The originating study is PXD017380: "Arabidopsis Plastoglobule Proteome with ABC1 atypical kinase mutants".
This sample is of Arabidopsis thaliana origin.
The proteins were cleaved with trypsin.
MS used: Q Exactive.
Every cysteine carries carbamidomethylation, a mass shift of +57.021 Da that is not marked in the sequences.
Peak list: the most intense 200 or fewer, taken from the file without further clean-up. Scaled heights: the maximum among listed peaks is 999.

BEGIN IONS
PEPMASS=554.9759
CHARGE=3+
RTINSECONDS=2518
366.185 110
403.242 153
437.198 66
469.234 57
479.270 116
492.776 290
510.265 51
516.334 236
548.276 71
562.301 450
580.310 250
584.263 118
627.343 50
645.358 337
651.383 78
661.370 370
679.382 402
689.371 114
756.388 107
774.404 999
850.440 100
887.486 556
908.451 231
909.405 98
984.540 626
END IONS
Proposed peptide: HVELTVPLEELIDR
How sure: very likely, 90%
Runners-up: none
PTMs: none
Matched intensity: 79%
Bonds covered: 7 of 13
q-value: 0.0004
Measured neutral mass: 1661.906 Da
Order not fixed by the main ion series: H1-E3, E10-R14
Fragment assignments: [(366.185, "b(3)"), (469.234, "internal PLEE"), (479.270, "b(4)"), (492.776, "y(8)²⁺"), (562.301, "b(5)-H2O"), (580.310, "b(5)"), (627.343, "y(5)-H2O"), (645.358, "y(5)"), (651.383, "a(6)"), (661.370, "b(6)-H2O"), (679.382, "b(6)"), (756.388, "y(6)-H2O"), (774.404, "y(6)"), (887.486, "y(7)"), (984.540, "y(8)")]